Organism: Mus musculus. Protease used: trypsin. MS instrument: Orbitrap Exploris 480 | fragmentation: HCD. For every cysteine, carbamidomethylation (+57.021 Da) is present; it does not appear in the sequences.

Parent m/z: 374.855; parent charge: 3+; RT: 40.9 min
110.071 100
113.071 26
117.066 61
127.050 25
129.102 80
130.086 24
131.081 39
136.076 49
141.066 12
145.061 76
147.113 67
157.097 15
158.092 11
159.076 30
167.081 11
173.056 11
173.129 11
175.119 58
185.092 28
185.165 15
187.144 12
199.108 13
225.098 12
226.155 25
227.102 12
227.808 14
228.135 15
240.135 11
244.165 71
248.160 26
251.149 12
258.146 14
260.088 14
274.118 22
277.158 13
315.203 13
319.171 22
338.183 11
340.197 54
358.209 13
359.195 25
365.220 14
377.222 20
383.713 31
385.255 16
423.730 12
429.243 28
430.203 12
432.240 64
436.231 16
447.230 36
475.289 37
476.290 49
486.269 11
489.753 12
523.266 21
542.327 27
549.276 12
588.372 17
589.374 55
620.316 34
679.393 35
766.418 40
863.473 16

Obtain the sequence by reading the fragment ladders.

For precursor m/z 374.855 and charge 3+: neutral mass 1121.543 Da.

In the y series, reading runs from the C-terminus and begins at water plus a proton (19.018):
y1 147.113: +128.095 = K
y2 244.165: +97.052 = P
y3 315.203: +71.038 = A
y4 429.243: +114.040 = N
y5 542.327: +113.084 = L/I
y6 679.393: +137.066 = H
y7 766.418: +87.025 = S
y8 863.473: +97.055 = P
Delta mass, final y ion to intact peptide (MH+): 259.08 = an unresolved gap

Reading the b ions from the N-terminus, with a proton (1.007) as the start:
b2 145.061: +144.054 = a gap that could be G + S
b3 260.088: +115.027 = D

Combined: (144.054 Da)DPSHLNAPK. These steps give only the mass of each gap. I and L are not distinguished.

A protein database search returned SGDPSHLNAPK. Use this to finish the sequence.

144.054 Da is SG, whose residues add up to 144.053.
Its calculated mass is 1121.547 Da, and the precursor gives 1121.543.

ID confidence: 0.99
Assigned peaks: {"y(1)": 147.113, "y(2)": 244.165, "y(3)": 315.203, "y(4)": 429.243, "y(5)": 542.327, "y(6)": 679.393, "y(6)(2+)": 340.197, "y(7)": 766.418, "y(7)(2+)": 383.713, "y(8)": 863.473, "y(8)(2+)": 432.240, "y(9)(2+)": 489.753, "b(2)": 145.061, "b(3)": 260.088, "y(1)-H2O": 129.102, "y(1)-NH3": 130.086, "y(2)-H2O": 226.155, "y(8)-NH3(2+)": 423.730, "b(2)-H2O": 127.050, "a(2)": 117.066, "internal-PS-CO": 157.097, "internal-PS-H2O": 167.081, "internal-GD": 173.056, "internal-PS": 185.092, "internal-SH": 225.098, "internal-LN": 228.135, "internal-HL": 251.149, "internal-SHL": 338.183, "internal-HLNA": 436.231, "internal-PSHLN": 549.276, "internal-PSHLNA": 620.316, "imm H": 110.071}